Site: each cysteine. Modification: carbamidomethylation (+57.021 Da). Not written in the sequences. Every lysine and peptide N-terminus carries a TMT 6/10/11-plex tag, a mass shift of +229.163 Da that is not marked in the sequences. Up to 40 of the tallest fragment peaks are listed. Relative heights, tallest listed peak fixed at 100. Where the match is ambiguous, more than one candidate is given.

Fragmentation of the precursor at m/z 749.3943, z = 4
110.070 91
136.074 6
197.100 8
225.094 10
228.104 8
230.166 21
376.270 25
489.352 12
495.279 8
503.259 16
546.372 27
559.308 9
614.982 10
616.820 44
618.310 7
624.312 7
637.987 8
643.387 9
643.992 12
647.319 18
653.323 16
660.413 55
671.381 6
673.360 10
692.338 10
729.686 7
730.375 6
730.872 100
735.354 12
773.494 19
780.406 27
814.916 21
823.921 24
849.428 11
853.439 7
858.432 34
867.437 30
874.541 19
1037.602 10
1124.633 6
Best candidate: GTDKEQDIDVSSHSYTINGLK (confident, 99%)
PTMs: only the fixed ones; Formula: C121[13C]12H215N30[15N]3O44; Error: -14.5 ppm; Source protein: Neogenin (Neo1, P97798); Residues the ladder does not order: G1-D3, K4-E5
Identified fragments:
- H immonium, 110.070
- Y immonium, 136.074
- int(SH-28), 197.100
- int(SH), 225.094
- cleaved tag, 230.166
- y1, 376.270
- y2, 489.352
- b5(2+), 495.279
- b3, 503.259
- y3, 546.372
- b6(2+), 559.308
- b7(2+), 616.820
- b13(3+), 624.312
- y4-17, 643.387
- b14(3+), 653.323
- y4, 660.413
- b8(2+), 673.360
- b9(2+), 730.872
- y5, 773.494
- b10(2+), 780.406
- b11-18(2+), 814.916
- b11(2+), 823.921
- b12-18(2+), 858.432
- b12(2+), 867.437
- y6, 874.541
- y7, 1037.602
- y8, 1124.633

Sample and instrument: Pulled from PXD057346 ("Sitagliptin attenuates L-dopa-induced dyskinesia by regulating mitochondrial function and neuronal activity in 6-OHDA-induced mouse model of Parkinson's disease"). Organism of origin: Mus musculus. Conditions of this sample: run type: fraction series; material: striatum; mixed conditions: vehicle + L-dopa and sitagliptin + L-dopa; fraction: fraction 05. Enzyme: trypsin. Acquired on Orbitrap Exploris 240 with HCD.